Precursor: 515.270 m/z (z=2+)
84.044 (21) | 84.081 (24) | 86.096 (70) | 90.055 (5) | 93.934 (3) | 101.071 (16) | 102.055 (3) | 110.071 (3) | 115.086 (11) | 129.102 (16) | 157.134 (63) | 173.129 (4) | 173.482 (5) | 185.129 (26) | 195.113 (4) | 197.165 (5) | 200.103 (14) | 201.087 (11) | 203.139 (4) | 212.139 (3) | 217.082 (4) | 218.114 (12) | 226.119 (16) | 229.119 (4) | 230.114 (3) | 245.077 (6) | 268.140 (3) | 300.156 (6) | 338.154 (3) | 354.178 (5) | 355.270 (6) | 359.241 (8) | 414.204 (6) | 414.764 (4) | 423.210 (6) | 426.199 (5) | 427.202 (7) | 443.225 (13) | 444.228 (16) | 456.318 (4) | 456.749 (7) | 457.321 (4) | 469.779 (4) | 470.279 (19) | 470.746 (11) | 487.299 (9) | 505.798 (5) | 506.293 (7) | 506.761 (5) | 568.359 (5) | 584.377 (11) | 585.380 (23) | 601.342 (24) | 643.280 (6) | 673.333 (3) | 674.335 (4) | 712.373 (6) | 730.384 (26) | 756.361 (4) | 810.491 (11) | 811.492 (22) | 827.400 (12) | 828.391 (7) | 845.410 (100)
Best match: ALDENQRLA
Estimated confidence: very high, 99%
Other candidates: none
PTMs: none | Monoisotopic mass: 1028.5251 Da | Intensity explained: 57% | Bond coverage: 7 of 8 | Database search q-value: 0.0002 | From protein: Large ribosomal subunit protein mL46 (MRPL46, Q9H2W6) | Location: 91-99 | Organism: Homo sapiens | Observed mass: 1028.525 Da | Stretches of unproven order: A1-L2
Fragment ions:
E-18 immonium	84.044
L/I immonium	86.096
y1	90.055
Q immonium	101.071
E immonium	102.055
a2	157.134
b2	185.129
y2	203.139
int DE-28	217.082
int LD	229.119
int DE	245.077
b3	300.156
y3	359.241
b7^2	414.204
y7^2	423.210
b8^2	470.746
y4	487.299
p-17^2	506.761
y5	601.342
y6-18	712.373
y6	730.384
b7	827.400
y7-17	828.391
y7	845.410
Likely interfering peptide: KLLTQPQQA (2+, m/z 513.80): y2 218.114, b3 355.270, y4 443.225, b4 456.318, b5 584.377

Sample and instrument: This one is from Homo sapiens. The peptides were analyzed without enzymatic digestion. Spectra were acquired by HCD fragmentation; the instrument was Orbitrap Fusion.